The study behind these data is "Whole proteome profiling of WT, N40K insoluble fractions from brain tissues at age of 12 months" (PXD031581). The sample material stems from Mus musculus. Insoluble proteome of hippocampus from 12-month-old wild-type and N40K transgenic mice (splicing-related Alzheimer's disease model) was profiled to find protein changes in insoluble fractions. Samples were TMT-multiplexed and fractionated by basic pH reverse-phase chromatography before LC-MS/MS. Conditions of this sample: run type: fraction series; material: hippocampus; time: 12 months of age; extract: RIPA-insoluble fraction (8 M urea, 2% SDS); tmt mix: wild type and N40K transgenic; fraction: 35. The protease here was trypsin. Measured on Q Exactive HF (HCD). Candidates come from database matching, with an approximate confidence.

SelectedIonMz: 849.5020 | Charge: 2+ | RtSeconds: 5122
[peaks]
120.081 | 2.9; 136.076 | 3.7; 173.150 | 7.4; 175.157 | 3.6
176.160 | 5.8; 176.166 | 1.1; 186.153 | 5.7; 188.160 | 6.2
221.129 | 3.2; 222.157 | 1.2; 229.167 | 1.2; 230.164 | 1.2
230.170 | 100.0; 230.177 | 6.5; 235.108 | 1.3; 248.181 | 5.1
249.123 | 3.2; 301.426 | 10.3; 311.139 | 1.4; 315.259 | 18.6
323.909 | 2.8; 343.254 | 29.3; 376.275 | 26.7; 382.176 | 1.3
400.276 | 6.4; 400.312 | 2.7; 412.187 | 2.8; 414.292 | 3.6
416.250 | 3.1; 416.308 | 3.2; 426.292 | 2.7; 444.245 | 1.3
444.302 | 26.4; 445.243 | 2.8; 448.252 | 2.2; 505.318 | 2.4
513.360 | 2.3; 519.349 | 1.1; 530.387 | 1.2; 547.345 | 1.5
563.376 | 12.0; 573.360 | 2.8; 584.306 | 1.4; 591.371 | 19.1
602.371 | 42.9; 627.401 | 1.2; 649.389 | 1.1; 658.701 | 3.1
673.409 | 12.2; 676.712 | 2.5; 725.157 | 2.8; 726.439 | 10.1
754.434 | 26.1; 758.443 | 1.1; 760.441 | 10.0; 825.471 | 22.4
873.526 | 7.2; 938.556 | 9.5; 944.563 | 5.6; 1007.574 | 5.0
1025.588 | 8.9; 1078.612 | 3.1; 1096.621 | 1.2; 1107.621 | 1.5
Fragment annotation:
376.275	y1 +K[+229.1629]
505.318	y2 +E
602.371	y3 +P
673.409	y4 +A
760.441	y5 +S
873.526	y6 +L
944.563	y7 +A
1107.621	y8 +Y
343.254	b1 +[+229.1629]-L
444.302	b2 +T
591.371	b3 +F
754.434	b4 +Y
825.471	b5 +A
938.556	b6 +L
1025.588	b7 +S
1096.621	b8 +A
426.292	b2-H2O
573.360	b3-H2O
1007.574	b7-H2O
1078.612	b8-H2O
315.259	a1
416.308	a2
563.376	a3
726.439	a4
221.129	int. TF-CO
235.108	int. YA
249.123	int. TF
311.139	int. FY
382.176	int. FYA
412.187	int. TFY
120.081	immonium F
136.076	immonium Y
230.170	intact tag
ID: [+229.1629]-LTFYALSAPEK[+229.1629] (very strong)
Formula: C75[13C]8H130N14[15N]2O21
Theoretical neutral mass: 1696.9806 Da
Error: +5.2 ppm
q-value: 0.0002
Taxon: Mus musculus
Observed mass: 1696.989 Da
Order not fixed by the main ion series: none